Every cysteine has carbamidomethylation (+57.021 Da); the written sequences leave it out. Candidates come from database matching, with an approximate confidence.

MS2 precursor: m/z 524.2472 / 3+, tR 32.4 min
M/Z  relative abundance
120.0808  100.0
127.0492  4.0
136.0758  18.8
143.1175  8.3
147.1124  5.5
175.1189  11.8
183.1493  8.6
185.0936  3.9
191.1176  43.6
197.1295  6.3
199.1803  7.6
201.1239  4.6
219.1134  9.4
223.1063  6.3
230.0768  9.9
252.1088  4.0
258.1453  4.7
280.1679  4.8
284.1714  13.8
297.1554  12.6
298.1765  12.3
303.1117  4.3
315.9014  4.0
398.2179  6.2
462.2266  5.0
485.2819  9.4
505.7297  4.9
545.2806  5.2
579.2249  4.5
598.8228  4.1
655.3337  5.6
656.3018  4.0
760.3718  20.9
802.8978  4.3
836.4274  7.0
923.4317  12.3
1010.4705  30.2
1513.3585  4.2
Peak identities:
* 147.11 = y1 +K
* 284.17 = y2 +H
* 398.22 = y3 +N
* 545.28 = y4 +F
* 760.37 = y6 +SQ
* 923.43 = y7 +Y
* 462.23 = y7²⁺
* 1010.47 = y8 +S
* 505.73 = y8²⁺
* 219.11 = b2 +AF
* 191.12 = a2
* 201.12 = internal LS
* 230.08 = internal GDG
* 252.11 = internal NH
* 258.15 = internal GLS
* 120.08 = immonium F
* 136.08 = immonium Y
Candidate sequences: {"AFGDGLSYSQFNHK": "almost certain"}
Mods: none
Molecular formula: C71H99N19O22
Calculated monoisotopic mass: 1569.7212 Da
Backbone bonds with an ion: 8 of 13
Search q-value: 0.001
Protein: Beta-xylosidase alpha-L-arabinofuranosidase 2-like (OLEA9_A062204, A0A8S0P6X0)
Location: 628-641
Taxon: Olea europaea
Specificity: one end was not made by the enzyme

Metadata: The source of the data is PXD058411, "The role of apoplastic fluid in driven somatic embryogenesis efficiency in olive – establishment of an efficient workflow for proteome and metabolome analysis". Species: Olea europaea subsp. europaea. Conditions of this sample: strain: cultivar Galega vulgar, embryogenic line; material: conditioned culture medium (secretome). Protein digestion was performed with trypsin. Instrument of acquisition: Orbitrap Exploris 240.